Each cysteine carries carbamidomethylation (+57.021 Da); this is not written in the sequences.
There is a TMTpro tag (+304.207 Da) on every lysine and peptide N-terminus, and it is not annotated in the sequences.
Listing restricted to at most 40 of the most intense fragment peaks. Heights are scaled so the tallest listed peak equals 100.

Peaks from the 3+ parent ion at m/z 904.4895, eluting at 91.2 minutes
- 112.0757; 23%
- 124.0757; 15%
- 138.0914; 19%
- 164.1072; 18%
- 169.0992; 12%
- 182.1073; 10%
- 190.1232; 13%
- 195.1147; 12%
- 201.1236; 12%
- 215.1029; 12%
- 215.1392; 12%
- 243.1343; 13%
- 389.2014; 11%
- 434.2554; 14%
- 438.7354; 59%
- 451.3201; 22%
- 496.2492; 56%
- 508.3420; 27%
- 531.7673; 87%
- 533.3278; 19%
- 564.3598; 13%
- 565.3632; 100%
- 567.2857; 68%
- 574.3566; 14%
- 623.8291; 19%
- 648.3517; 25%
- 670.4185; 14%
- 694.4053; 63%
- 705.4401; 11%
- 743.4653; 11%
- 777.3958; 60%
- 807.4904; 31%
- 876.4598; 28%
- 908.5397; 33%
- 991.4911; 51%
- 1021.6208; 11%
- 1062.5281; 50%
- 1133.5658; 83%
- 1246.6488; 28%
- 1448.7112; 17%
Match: EVDEVDAALSDLEITLEGGK, 0.99
Mass error: +2.1 ppm
Intensity explained: 59%
Organism: Homo sapiens
Measured neutral mass: 2710.447 Da
Order taken from the database: S10-D11, L12-E13
Fragment matches: 201.1236 int LS, 215.1029 int VD, 215.1392 int IT, 243.1343 int LE, 434.2554 b1, 451.3201 y1, 508.3420 y2, 533.3278 b2, 565.3632 y3, 648.3517 b3, 694.4053 y4, 777.3958 b4, 807.4904 y5, 876.4598 b5, 908.5397 y6, 991.4911 b6, 1021.6208 y7, 1062.5281 b7, 1133.5658 b8, 1246.6488 b9, 1448.7112 b11

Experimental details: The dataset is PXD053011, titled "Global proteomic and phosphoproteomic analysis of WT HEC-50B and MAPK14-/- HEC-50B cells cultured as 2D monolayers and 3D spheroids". The sample analysed here came from Homo sapiens. The sample: strain: HEC-50B; material: cells; time: 12 days culture; extract: phosphopeptides (Fe-NTA enrichment); mixed conditions: wild type and MAPK14 knockout, 2D monolayer and 3D spheroid; fraction: 2. The proteins had been digested by trypsin. Tandem mass spectra were obtained on Orbitrap Exploris 480 by means of HCD fragmentation.